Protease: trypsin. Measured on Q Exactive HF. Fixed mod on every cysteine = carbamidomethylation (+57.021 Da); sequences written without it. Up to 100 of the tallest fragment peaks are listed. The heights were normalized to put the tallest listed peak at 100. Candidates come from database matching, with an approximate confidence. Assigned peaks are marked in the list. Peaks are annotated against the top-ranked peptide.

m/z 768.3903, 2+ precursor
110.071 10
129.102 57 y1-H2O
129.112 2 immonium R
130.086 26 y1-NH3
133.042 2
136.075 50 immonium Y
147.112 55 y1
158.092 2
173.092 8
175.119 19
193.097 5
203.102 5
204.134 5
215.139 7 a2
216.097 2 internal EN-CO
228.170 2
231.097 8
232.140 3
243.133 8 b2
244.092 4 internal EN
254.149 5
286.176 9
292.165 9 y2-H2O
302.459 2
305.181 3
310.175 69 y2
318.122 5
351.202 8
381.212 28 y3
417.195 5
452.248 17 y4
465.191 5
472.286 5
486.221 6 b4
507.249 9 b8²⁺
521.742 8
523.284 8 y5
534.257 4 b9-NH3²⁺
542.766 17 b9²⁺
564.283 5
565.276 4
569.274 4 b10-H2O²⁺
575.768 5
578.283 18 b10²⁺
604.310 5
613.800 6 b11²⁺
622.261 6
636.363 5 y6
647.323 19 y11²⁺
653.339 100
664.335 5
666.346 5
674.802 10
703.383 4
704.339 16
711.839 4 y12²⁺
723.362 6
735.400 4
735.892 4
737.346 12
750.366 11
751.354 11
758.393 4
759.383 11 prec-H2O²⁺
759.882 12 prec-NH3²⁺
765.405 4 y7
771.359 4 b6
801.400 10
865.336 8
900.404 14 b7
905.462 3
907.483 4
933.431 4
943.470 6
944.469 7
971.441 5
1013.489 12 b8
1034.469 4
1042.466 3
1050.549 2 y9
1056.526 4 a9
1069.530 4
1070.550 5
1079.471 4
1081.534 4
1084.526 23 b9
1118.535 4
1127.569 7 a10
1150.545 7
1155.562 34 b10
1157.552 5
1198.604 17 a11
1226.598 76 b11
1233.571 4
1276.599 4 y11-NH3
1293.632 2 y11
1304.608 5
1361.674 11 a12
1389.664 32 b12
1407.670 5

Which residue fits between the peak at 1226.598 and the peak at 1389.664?
Subtraction gives 163.066, which matches the residue mass of tyrosine (Y) (163.063).

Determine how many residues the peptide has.
A total of 13 residues.

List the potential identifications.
{"LENEREELAAAYK": "99%"}

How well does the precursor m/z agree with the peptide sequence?
theoretical_mz=768.3886; error=+2.2 ppm.

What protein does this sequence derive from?
Paramyosin (100114679, A0A7M7H8N9), residues 461 to 473.

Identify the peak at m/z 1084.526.
At m/z 1084.526: b9, corresponding to the first 9 residues (LENEREELA), charge 1+.

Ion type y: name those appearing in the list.
y1, y2, y3, y4, y5, y6, y7, y9, y11 and y12.